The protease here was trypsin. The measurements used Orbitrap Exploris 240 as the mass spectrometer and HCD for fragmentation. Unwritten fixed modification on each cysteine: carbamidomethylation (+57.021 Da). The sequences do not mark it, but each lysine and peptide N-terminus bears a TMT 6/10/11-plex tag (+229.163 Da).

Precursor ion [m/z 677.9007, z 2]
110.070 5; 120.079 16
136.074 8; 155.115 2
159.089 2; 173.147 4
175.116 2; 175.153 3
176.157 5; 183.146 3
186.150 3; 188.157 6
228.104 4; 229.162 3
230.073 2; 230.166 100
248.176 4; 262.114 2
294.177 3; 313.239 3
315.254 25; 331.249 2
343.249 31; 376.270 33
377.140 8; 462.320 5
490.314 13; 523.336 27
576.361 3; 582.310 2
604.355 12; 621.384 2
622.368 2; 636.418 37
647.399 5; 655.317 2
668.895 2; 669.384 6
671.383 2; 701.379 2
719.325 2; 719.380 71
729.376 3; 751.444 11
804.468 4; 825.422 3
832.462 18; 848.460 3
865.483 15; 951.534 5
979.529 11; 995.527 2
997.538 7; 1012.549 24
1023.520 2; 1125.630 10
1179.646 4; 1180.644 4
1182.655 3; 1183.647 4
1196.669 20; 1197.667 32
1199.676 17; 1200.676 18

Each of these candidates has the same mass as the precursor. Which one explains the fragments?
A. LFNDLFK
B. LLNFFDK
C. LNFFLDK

The answer is A, LFNDLFK.

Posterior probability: 99%
Interpreted peaks:
y1 376.270
y2 523.336
y3 636.418
y4 751.444
y5 865.483
y6 1012.549
b1 343.249
b2 490.314
b3 604.355
b4 719.380
b5 832.462
b6 979.529
y5-NH3 848.460
y6-NH3 995.527
a1 315.254
a2 462.320
a3 576.361
a5 804.468
a6 951.534
parent-H2O(2+) 668.895
parent-NH3(2+) 669.384
internal-ND 230.073
internal-FN 262.114
internal-FND 377.140
imm. F 120.079
intact tag 230.166